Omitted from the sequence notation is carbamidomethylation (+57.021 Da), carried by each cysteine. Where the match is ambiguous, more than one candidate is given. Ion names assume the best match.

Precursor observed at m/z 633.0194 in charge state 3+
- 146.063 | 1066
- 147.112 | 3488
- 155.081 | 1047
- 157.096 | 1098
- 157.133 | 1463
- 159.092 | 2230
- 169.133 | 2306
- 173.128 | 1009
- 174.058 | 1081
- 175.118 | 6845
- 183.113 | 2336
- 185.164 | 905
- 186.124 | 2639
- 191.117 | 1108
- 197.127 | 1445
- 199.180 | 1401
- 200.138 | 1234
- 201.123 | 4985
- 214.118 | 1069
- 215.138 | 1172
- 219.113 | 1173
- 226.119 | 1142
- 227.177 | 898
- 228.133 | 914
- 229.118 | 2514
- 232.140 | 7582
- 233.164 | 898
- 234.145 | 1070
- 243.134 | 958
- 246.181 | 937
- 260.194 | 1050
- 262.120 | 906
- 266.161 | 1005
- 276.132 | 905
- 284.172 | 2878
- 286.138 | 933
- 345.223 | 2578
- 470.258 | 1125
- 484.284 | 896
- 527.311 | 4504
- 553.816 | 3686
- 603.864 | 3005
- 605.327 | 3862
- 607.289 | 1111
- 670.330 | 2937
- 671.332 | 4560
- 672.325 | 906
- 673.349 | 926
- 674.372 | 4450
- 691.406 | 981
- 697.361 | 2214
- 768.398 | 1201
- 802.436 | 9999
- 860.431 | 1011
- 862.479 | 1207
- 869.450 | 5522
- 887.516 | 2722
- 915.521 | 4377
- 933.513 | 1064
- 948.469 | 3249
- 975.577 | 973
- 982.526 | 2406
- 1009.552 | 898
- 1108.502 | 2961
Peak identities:
147.112 → y1
159.092 → imm(W)
266.161 → y2-H2O
284.172 → y2
286.138 → int AVD
527.311 → b4
674.372 → b5
697.361 → y6
768.398 → y7
802.436 → b6
869.450 → y8
915.521 → b7
982.526 → y9
Interpretation: RWIAFQILTAVDQAHK
Confidence in the match: 99%
Modified residues: none; Chemical formula: C88H137N25O22; Mass error: -0.3 ppm; Bond coverage: 9 of 15; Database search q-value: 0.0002; Protein: Phosphoinositide 3-kinase regulatory subunit 4 (PIK3R4, Q99570); Protein positions: 126-141; Species: Homo sapiens

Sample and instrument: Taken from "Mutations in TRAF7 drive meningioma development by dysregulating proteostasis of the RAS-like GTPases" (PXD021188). Species: Homo sapiens. The study asks how loss of the E3 ubiquitin ligase TRAF7, mutated in meningioma, rewires the proteome of primary meningeal cells. These shotgun proteome runs likely compare TRAF7 knockdown (shTRAF7) with GFP control knockdown (shGFP), in triplicate. Conditions of this sample: material: primary meningeal cells; extract: tryptic digest, total proteome. Digestion protease: trypsin. Data were collected on Q Exactive HF.